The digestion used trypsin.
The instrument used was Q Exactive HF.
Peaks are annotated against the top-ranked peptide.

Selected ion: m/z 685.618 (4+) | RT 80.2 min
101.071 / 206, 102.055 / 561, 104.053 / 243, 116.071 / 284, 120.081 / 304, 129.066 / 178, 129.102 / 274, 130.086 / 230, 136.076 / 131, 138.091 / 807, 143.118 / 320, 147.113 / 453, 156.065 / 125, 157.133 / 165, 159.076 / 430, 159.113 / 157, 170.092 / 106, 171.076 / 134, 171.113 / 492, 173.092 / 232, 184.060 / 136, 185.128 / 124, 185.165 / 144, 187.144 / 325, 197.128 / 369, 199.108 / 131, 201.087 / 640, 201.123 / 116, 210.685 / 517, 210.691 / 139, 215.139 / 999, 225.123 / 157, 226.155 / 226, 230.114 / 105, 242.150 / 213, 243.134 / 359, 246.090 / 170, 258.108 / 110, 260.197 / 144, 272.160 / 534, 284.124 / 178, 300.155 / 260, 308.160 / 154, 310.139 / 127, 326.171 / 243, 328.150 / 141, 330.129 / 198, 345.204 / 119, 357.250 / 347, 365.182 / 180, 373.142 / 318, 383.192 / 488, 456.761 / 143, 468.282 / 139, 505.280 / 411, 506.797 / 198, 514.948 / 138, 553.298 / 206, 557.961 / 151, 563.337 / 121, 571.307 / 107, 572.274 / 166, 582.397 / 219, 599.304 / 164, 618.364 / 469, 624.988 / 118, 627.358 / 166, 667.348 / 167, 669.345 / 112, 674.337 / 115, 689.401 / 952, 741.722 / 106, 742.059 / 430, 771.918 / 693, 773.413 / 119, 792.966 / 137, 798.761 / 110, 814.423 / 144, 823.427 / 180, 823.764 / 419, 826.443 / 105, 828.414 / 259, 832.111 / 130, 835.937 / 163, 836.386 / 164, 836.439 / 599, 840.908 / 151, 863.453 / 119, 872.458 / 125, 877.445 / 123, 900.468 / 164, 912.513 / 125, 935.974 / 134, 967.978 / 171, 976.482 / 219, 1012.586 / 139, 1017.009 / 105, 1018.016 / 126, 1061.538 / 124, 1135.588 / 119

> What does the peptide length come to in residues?
A total of 25 residues.

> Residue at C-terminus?
Lysine, written K.

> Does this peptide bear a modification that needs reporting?
No reportable modification.

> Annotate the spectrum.
Q immonium at 101.07; E immonium at 102.06; M immonium at 104.05; y1-H2O at 129.10; y1-NH3 at 130.09; y1 at 147.11; b2 at 159.08; y2 at 260.20; b3 at 272.16; int. PTE-H2O at 310.14; int. PTE at 328.15; y6++ at 345.20; y4 at 505.28; y14+++ at 514.95; y15+++ at 557.96; a6 at 571.31; b6 at 599.30; y5 at 618.36; int. PTELDL at 669.35; y6 at 689.40; y14++ at 771.92; y22+++ at 823.43; y22+++ isotope at 823.76; y15++ at 836.44; y16++ at 900.47; b18-NH3++ at 967.98; b18++ at 976.48; b19-H2O++ at 1017.01; b20++ at 1061.54; y20++ at 1135.59

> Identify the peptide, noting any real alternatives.
  TGLPTELDLQEPERVADSVALMNLK: very strong, 99%